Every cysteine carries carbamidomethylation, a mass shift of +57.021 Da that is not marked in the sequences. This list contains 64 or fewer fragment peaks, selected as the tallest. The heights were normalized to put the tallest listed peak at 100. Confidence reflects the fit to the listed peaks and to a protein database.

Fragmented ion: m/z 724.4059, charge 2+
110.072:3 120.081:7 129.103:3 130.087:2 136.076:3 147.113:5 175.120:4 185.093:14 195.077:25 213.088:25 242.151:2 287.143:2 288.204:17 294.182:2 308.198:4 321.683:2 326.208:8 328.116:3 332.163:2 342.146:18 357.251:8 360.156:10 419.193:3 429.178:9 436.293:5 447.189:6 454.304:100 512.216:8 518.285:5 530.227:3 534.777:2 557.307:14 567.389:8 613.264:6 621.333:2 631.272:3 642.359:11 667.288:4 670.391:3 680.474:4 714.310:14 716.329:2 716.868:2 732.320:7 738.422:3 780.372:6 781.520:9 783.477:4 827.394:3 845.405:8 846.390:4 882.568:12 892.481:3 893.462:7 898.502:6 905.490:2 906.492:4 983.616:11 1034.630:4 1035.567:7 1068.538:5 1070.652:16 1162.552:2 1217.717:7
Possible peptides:
1) (+42.01)-TSFSTTTLLPPIK - 0.99
Elemental formula: C67H110N14O21
Monoisotopic mass: 1446.7970 Da
Mass error: +0.2 ppm
Share of listed intensity explained: 47%
Bond coverage: 10 of 12
Source protein: Interleukin-17 receptor B (IL17RB, Q9NRM6)
Residues: 321-333
Organism: Homo sapiens
Observed mass: 1446.797 Da
Residues the ladder does not order: T1-S2, P11-I12
Matched peaks: 147.113 y1 | 357.251 y3 | 454.304 y4 | 567.389 y5 | 680.474 y6 | 781.520 y7 | 882.568 y8 | 983.616 y9 | 1070.652 y10 | 1217.717 y11 | 129.103 y1-18 | 130.087 y1-17 | 436.293 y4-18 | 213.088 b2-18 | 360.156 b3-18 | 447.189 b4-18 | 308.198 int(LPP) | 120.081 Imm-F

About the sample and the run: The sample was prepared from Homo sapiens. Digestion: trypsin. Ions fragmented via HCD.